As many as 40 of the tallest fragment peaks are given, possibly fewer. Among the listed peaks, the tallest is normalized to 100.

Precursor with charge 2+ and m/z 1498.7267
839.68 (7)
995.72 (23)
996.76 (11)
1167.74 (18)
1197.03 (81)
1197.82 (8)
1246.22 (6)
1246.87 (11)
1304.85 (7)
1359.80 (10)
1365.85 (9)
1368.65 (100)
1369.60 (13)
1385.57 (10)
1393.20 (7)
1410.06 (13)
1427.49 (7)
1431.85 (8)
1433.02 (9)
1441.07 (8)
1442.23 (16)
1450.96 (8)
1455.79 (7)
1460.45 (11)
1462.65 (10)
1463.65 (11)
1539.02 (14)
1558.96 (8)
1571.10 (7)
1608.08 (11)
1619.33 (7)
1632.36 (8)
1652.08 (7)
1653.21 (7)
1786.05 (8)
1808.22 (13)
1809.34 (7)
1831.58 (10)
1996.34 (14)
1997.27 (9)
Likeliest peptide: NFPFVPGLEGMGVIEELGDGVTGFSSGQR
Conf.: high, 90%
Modifications: none
Elemental formula: C133H202N34O43S
Calculated monoisotopic mass: 2995.4386 Da
Explained intensity: 64%
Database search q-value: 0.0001
Protein match: Enoyl reductase (ER) domain-containing protein (SELMODRAFT_270370, D8QWD9)
Location: 66-94
Species: Selaginella moellendorffii
Order not shown by the fragments: N1-F2, P3-V5, P6-E9, G10-M11, E16-L17, G18-D19, G20-V21, T22-R29
Labelled peaks: {"y27^2+": 1368.65, "y24^2+": 1197.03, "y10": 995.72, "y12": 1167.74, "y20": 1996.34, "y15": 1539.02, "y14": 1410.06, "y18": 1808.22, "y10 isotope": 996.76, "b12": 1246.87, "y20 isotope": 1997.27, "y28-H2O^2+": 1433.02, "b14-H2O": 1441.07, "y16": 1652.08, "y18 isotope": 1809.34, "y16 isotope": 1653.21, "b15-NH3": 1571.10, "y8": 839.68}

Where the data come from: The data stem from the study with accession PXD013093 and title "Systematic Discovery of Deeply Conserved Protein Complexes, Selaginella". The sample material stems from Selaginella moellendorffii. Experimental condition: run type: fraction series; material: green tissue; extract: native protein extract, size exclusion chromatography; fraction: SEC fraction 26. Protease for the digest: trypsin. Spectra from Orbitrap Fusion Lumos. The fragment scans are low resolution (about ±0.5 m/z).